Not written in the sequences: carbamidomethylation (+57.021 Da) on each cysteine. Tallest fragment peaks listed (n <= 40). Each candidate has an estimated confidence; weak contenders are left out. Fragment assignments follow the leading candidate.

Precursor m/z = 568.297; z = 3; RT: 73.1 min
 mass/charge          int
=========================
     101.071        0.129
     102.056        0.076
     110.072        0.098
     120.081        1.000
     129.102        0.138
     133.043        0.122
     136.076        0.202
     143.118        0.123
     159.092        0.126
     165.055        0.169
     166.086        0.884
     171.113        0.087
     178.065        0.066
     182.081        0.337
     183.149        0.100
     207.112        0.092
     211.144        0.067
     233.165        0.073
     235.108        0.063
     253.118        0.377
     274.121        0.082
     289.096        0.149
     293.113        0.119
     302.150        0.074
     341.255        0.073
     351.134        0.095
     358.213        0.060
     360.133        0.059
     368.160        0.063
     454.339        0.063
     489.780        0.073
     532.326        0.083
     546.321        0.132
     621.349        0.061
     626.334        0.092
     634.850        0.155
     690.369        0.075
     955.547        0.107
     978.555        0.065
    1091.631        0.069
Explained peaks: y1 at 166.09; y2 at 253.12; b2 at 171.11; b6 at 621.35; b9 at 978.56; b9 2+ at 489.78; b10 at 1091.63; b10 2+ at 546.32; b11 2+ at 626.33; b12 2+ at 690.37; y2-H2O at 235.11; a2 at 143.12; PI-CO internal at 183.15; PI internal at 211.14; IC internal at 274.12; CQ internal at 289.10; PIF internal at 358.21; CQA internal at 360.13; Imm-Q at 101.07; Imm-H at 110.07; Imm-F at 120.08; Imm-C(cam) at 133.04
Top candidate: AVQHGKPIFICQASF, confident, 99%
Mods: only the fixed ones
Calculated monoisotopic mass: 1701.8661 Da
Bond coverage: 8 of 14
Neutral mass: 1701.869 Da
Order not fixed by the main ion series: A1-V2, Q3-K6, P7-F9

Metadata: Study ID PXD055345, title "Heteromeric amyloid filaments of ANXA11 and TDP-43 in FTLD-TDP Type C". The biological source of the sample is Homo sapiens. Conditions of this sample: material: prefrontal cortex, sarkosyl-insoluble filament extract; clinical group: FTLD-TDP type C; extract: sarkosyl-insoluble, chymotrypsin digest; fraction: 3. Enzyme used for proteolysis: chymotrypsin. Instrument = Q Exactive Plus; fragmentation = HCD.